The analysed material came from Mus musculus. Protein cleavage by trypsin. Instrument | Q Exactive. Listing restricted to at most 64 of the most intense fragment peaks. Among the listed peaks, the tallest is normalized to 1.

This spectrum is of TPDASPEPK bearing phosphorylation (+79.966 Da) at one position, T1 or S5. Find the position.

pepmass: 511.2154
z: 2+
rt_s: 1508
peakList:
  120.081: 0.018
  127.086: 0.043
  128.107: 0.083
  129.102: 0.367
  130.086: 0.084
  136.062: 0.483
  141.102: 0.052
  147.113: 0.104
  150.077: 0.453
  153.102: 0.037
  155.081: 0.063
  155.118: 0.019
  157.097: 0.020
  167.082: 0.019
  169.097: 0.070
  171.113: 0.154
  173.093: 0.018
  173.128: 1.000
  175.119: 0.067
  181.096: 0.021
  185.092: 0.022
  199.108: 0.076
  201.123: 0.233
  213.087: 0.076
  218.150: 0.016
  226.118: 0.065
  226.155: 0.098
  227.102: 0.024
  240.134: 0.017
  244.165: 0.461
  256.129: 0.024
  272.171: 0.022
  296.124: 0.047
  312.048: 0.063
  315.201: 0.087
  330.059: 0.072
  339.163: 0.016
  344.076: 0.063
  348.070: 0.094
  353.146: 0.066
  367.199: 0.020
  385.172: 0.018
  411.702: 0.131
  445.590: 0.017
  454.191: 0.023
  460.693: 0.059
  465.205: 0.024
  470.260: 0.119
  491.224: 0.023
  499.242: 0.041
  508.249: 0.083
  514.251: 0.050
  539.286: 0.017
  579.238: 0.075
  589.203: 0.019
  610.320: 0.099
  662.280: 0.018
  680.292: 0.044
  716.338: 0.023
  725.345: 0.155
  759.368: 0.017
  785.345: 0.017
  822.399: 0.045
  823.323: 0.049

The modified residue is S5: TPDAS(+79.97)PEPK. b2 at 199.108, y8^2 at 460.693 and y7 at 823.323: consistent with S5, not with T1.

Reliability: 99%
Ion assignments:
| m/z | ion |
|---|---|
| 129.102 | y1-H2O |
| 130.086 | y1-NH3 |
| 147.113 | y1 |
| 171.113 | a2 |
| 181.096 | b2-H2O |
| 199.108 | b2 |
| 226.155 | y2-H2O |
| 244.165 | y2 |
| 296.124 | b3-H2O |
| 385.172 | b4 |
| 411.702 | y8-H3PO4^2 |
| 454.191 | b5-H3PO4 |
| 460.693 | y8^2 |
| 470.260 | y4 |
| 539.286 | y5-H3PO4 |
| 610.320 | y6-H3PO4 |
| 680.292 | b7-H3PO4 |
| 725.345 | y7-H3PO4 |
| 822.399 | y8-H3PO4 |
| 823.323 | y7 |